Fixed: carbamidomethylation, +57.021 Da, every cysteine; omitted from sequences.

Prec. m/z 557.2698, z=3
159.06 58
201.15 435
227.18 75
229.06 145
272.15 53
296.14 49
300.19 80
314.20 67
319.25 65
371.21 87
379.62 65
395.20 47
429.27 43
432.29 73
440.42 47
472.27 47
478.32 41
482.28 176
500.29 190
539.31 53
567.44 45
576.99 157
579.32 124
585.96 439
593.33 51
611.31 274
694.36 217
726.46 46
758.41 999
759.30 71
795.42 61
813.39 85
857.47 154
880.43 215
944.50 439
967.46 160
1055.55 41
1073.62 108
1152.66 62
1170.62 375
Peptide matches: {"DIAAEPESVFEYTAK": 0.99}
Mods: none
Calculated monoisotopic mass: 1668.7883 Da
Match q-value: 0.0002
Neutral mass: 1668.788 Da
Residues the ladder does not order: D1-I2, T13-K15
Marked peaks: 201.15 = a2 | 229.06 = b2 | 272.15 = a3 | 300.19 = b3 | 319.25 = y3 | 371.21 = b4 | 379.62 = y6++ | 429.27 = y7++ | 472.27 = a5 | 482.28 = y4 | 500.29 = b5 | 576.99 = y10-H2O++ | 579.32 = b6-H2O | 585.96 = y10++ | 593.33 = y5-H2O | 611.31 = y5 | 726.46 = b7 | 758.41 = y6 | 759.30 = y6 iso1 | 795.42 = b8-H2O | 813.39 = b8 | 857.47 = y7 | 944.50 = y8 | 1055.55 = y9-H2O | 1073.62 = y9 | 1152.66 = y10-H2O | 1170.62 = y10

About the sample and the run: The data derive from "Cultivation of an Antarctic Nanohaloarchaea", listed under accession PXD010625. Digestion protease: trypsin. Spectrometer: Orbitrap Fusion Lumos. Fragment m/z values are accurate only to about 0.5.